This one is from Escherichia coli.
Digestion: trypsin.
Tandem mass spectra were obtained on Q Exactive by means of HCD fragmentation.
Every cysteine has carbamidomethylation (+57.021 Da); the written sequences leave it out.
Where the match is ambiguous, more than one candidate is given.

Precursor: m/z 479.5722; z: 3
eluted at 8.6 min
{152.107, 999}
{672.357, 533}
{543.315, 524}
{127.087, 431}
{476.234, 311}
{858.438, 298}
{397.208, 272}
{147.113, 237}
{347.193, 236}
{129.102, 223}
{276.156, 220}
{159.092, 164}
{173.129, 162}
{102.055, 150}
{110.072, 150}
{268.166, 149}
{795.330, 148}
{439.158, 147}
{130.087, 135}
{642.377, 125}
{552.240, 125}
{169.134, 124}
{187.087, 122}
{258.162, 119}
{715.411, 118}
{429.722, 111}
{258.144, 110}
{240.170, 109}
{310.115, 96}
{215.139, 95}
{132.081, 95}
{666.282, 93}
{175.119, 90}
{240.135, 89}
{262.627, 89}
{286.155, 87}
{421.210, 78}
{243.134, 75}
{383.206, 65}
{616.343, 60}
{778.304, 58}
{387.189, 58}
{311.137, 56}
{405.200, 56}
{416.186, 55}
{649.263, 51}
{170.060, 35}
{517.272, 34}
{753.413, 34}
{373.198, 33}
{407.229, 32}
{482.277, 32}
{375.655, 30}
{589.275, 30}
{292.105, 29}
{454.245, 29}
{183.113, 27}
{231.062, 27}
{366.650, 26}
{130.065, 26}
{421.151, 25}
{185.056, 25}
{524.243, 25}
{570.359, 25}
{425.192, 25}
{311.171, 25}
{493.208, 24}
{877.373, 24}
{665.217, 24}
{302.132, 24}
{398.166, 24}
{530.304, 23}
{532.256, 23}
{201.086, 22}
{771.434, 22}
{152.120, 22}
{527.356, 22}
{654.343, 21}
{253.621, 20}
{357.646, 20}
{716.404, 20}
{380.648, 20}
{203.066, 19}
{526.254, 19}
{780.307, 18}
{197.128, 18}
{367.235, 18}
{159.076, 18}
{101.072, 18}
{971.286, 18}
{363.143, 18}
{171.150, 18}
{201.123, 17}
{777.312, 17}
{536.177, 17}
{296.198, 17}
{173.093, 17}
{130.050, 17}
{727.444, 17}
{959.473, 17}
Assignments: [(102.055, "imm. E"), (110.072, "imm. H"), (129.102, "y1-H2O"), (130.087, "y1-NH3"), (147.113, "y1"), (258.144, "y2-H2O"), (276.156, "y2"), (292.105, "b3-H2O"), (310.115, "b3"), (347.193, "y3"), (367.235, "int. VK[+68.0262]A"), (397.208, "int. K[+68.0262]AE"), (398.166, "b7^2+"), (421.151, "b4-H2O"), (439.158, "b4"), (524.243, "a5"), (543.315, "y4"), (552.240, "b5"), (642.377, "y5"), (649.263, "b6-NH3"), (666.282, "b6"), (753.413, "y6-H2O"), (771.434, "y6"), (777.312, "b7-H2O"), (778.304, "b7-NH3"), (795.330, "b7"), (877.373, "b8-NH3")]
Possible identities:
  GDHELNEVK[+68.0262]AEK: 99%
Mods: crotonylation on K9; Monoisotopic mass: 1435.6943 Da; Precursor error: +0.3 ppm; Intensity explained: 36%; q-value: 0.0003; Taxon: Escherichia coli